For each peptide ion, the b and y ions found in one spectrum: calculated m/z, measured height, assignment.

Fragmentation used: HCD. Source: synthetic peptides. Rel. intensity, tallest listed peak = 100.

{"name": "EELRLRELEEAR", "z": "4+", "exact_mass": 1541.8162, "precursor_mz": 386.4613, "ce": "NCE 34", "ions": [[175.119, 100, "y1+"], [246.156, 78, "y2+"], [375.199, 36, "y3+"], [399.235, 14, "b6++"], [428.918, 22, "y10+++"], [471.932, 6, "y11+++"], [504.241, 5, "y4+"], [520.298, 5, "b8++"], [586.331, 28, "y9++"]]}

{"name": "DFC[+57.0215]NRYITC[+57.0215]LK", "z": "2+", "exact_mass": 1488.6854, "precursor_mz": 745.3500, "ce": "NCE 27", "ions": [[147.113, 32, "y1+"], [260.197, 22, "y2+"], [263.103, 4, "b2+"], [420.228, 22, "y3+"], [423.133, 3, "b3+"], [485.216, 9, "b7++"], [521.275, 32, "y4+"], [535.740, 7, "b8++"], [614.302, 10, "y9++"], [615.755, 5, "b9++"], [634.359, 5, "y5+"], [672.297, 2, "b10++"], [687.836, 100, "y10++"], [693.277, 4, "b5+"], [797.423, 8, "y6+"], [856.341, 8, "b6+"], [969.425, 31, "b7+"], [1067.567, 3, "y8+"], [1070.472, 23, "b8+"], [1227.597, 4, "y9+"], [1230.503, 27, "b9+"], [1343.587, 28, "b10+"]]}

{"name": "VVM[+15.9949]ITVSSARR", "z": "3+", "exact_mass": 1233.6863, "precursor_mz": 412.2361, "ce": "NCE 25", "ions": [[175.119, 2, "y1+"], [199.144, 11, "b2+"], [245.148, 1, "y4++"], [288.664, 1, "y5++"], [338.198, 2, "y6++"], [346.180, 4, "b3+"], [388.722, 14, "y7++"], [445.264, 37, "y8++"], [459.264, 1, "b4+"], [489.289, 1, "y4+"], [518.782, 100, "y9++"], [560.311, 1, "b5+"], [568.316, 28, "y10++"], [576.321, 1, "y5+"], [675.390, 1, "y6+"], [776.437, 1, "y7+"]]}

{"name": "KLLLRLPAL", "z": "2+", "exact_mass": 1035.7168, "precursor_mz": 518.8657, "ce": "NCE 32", "ions": [[132.102, 3, "y1+"], [203.139, 1, "y2+"], [242.186, 7, "b2+"], [300.192, 10, "y3+"], [312.731, 1, "b5++"], [355.270, 5, "b3+"], [369.273, 1, "b6++"], [413.276, 3, "y4+"], [417.800, 3, "b7++"], [453.318, 9, "b8++"], [468.354, 2, "b4+"], [569.377, 10, "y5+"], [624.456, 5, "b5+"], [682.461, 33, "y6+"], [737.540, 5, "b6+"], [795.545, 100, "y7+"], [905.629, 3, "b8+"], [908.629, 64, "y8+"]]}

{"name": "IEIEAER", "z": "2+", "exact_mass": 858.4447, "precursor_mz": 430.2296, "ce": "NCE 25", "ions": [[175.119, 6, "y1+"], [243.134, 45, "b2+"], [304.162, 2, "y2+"], [309.166, 5, "y5++"], [356.218, 2, "b3+"], [375.199, 12, "y3+"], [504.241, 27, "y4+"], [617.325, 100, "y5+"], [746.368, 39, "y6+"]]}

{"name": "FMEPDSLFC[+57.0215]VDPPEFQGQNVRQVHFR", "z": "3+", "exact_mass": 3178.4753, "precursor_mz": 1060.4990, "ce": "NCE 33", "ions": [[175.119, 3, "y1+"], [279.116, 5, "b2+"], [322.187, 1, "y2+"], [408.159, 2, "b3+"], [459.246, 1, "y3+"], [558.315, 1, "y4+"], [620.238, 1, "b5+"], [620.837, 1, "y10++"], [684.866, 1, "y11++"], [686.373, 1, "y5+"], [707.271, 1, "b6+"], [758.400, 3, "y12++"], [820.355, 1, "b7+"], [822.921, 1, "y13++"], [871.448, 2, "y14++"], [919.974, 100, "y15++"], [977.488, 2, "y16++"], [1027.022, 1, "y17++"], [1107.037, 3, "y18++"], [1180.571, 2, "y19++"], [1280.629, 1, "y21++"], [1338.143, 1, "y22++"], [1386.669, 1, "y23++"]]}

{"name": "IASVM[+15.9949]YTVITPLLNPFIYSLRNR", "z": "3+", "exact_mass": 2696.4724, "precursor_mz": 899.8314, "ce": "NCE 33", "ions": [[175.119, 17, "y1+"], [185.128, 22, "b2+"], [272.160, 22, "b3+"], [371.229, 8, "b4+"], [801.959, 64, "y13++"], [852.483, 66, "y14++"], [909.025, 100, "y15++"], [958.559, 75, "y16++"], [1009.083, 98, "y17++"], [1090.615, 78, "y18++"], [1164.133, 29, "y19++"]]}

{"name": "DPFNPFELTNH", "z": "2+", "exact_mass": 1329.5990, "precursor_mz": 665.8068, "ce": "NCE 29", "ions": [[156.077, 17, "y1+"], [213.087, 31, "b2+"], [270.120, 14, "y2+"], [360.155, 34, "b3+"], [371.167, 16, "y3+"], [429.211, 19, "y7++"], [474.198, 40, "b4+"], [484.251, 16, "y4+"], [486.233, 4, "y8++"], [571.251, 2, "b5+"], [608.293, 7, "y10++"], [613.294, 12, "y5+"], [718.320, 1, "b6+"], [760.362, 10, "y6+"], [847.362, 2, "b7+"], [857.415, 100, "y7+"], [960.446, 2, "b8+"], [971.458, 25, "y8+"], [1061.494, 1, "b9+"], [1118.526, 10, "y9+"]]}

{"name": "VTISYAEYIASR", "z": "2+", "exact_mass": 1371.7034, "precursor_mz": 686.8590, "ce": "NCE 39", "ions": [[175.119, 29, "y1+"], [201.123, 45, "b2+"], [262.151, 9, "y2+"], [314.207, 1, "b3+"], [333.188, 16, "y3+"], [401.239, 2, "b4+"], [446.272, 15, "y4+"], [609.336, 44, "y5+"], [738.378, 33, "y6+"], [809.415, 63, "y7+"], [972.479, 45, "y8+"], [1059.510, 100, "y9+"], [1172.595, 28, "y10+"], [1273.642, 7, "y11+"]]}